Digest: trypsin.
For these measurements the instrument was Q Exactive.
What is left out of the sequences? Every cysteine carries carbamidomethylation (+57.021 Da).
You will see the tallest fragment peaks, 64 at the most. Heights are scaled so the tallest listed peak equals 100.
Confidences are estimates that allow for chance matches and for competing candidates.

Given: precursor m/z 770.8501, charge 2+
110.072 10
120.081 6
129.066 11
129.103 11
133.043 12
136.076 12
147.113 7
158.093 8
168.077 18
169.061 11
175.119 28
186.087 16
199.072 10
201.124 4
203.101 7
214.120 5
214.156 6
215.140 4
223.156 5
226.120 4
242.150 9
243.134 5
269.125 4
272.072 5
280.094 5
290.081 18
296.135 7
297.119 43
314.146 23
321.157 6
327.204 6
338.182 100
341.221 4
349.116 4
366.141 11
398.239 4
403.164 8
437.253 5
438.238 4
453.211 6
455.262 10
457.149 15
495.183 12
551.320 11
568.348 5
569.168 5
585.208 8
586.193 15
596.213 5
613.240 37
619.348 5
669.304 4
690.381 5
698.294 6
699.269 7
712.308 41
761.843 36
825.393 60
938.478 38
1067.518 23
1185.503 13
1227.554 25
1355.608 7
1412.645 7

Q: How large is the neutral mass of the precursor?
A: 1539.686 Da, obtained as 2 × (m/z − 1.00728).

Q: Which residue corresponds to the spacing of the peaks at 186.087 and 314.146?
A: The interval measures 128.059 and matches glutamine (Q), residue mass 128.059.

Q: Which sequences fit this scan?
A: QGQCEILVCDYR (prob. 99%)

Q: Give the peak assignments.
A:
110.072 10 unassigned
120.081 6 unassigned
129.066 11 unassigned
129.103 11 unassigned
133.043 12 C(cam) immonium
136.076 12 Y immonium
147.113 7 unassigned
158.093 8 a2
168.077 18 b2-H2O
169.061 11 b2-NH3
175.119 28 y1
186.087 16 b2
199.072 10 unassigned
201.124 4 unassigned
203.101 7 unassigned
214.120 5 unassigned
214.156 6 unassigned
215.140 4 internal EI-CO
223.156 5 unassigned
226.120 4 unassigned
242.150 9 unassigned
243.134 5 internal EI
269.125 4 unassigned
272.072 5 internal CE-H2O
280.094 5 unassigned
290.081 18 internal CE
296.135 7 b3-H2O
297.119 43 b3-NH3
314.146 23 b3
321.157 6 y2-NH3
327.204 6 unassigned
338.182 100 y2
341.221 4 unassigned
349.116 4 unassigned
366.141 11 unassigned
398.239 4 unassigned
403.164 8 internal CEI
437.253 5 unassigned
438.238 4 unassigned
453.211 6 y3
455.262 10 unassigned
457.149 15 b4-NH3
495.183 12 unassigned
551.320 11 unassigned
568.348 5 unassigned
569.168 5 unassigned
585.208 8 b5-H2O
586.193 15 b5-NH3
596.213 5 y4-NH3
613.240 37 y4
619.348 5 unassigned
669.304 4 y10-H2O 2+
690.381 5 unassigned
698.294 6 b6-H2O
699.269 7 unassigned
712.308 41 y5
761.843 36 parent-H2O 2+
825.393 60 y6
938.478 38 y7
1067.518 23 y8
1185.503 13 b10-H2O
1227.554 25 y9
1355.608 7 y10
1412.645 7 unassigned

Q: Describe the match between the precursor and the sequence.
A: The calculated m/z comes out at 770.8478, for an error of +3.0 ppm.

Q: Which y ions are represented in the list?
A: y1, y2, y3, y4, y5, y6, y7, y8, y9 and y10.

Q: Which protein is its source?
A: sphingolipid C(9)-methyltransferase (PANT1444_LOCUS6608, A0A7S0HJ48), residues 281 to 292.